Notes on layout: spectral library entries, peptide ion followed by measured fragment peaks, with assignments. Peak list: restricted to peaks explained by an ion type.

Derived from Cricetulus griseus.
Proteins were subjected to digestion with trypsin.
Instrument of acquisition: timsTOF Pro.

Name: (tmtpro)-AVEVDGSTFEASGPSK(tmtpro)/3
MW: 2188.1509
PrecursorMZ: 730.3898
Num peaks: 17
120.081 100 immonium F
376.251 6 b1+
451.318 10 y1+
475.321 15 b2+
538.350 17 y2+
604.362 49 b3+
635.404 48 y3+
692.423 38 y4+
703.428 31 b4+
779.456 34 y5+
818.460 18 b5+
850.490 14 y6+
875.481 13 b6+
944.504 8 b7-H2O+
962.508 8 b7+
1045.541 27 b8-H2O+
1063.566 9 b8+
Confidence: high

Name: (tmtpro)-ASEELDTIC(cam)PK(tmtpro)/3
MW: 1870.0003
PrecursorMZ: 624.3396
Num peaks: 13
376.253 9 b1+
451.319 18 y1+
548.371 79 y2+
574.313 7 b3-H2O+
592.329 26 b3+
693.373 17 a4+
703.356 7 b4-H2O+
708.397 17 y3+
721.366 100 b4+
821.495 6 y4+
949.475 27 b6+
1032.528 8 b7-H2O+
1050.538 9 b7+
Confidence: high

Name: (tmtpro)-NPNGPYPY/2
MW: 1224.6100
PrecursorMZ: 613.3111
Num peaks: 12
136.077 17 immonium Y
279.133 22 y2+
391.262 9 a1+
419.257 65 b1+
516.310 6 b2+
602.356 11 a3+
630.353 29 b3+
669.363 7 b4-H2O+
670.347 19 b4-NH3+
687.371 100 b4+
919.495 32 a6+
947.490 17 b6+
Confidence: fairly high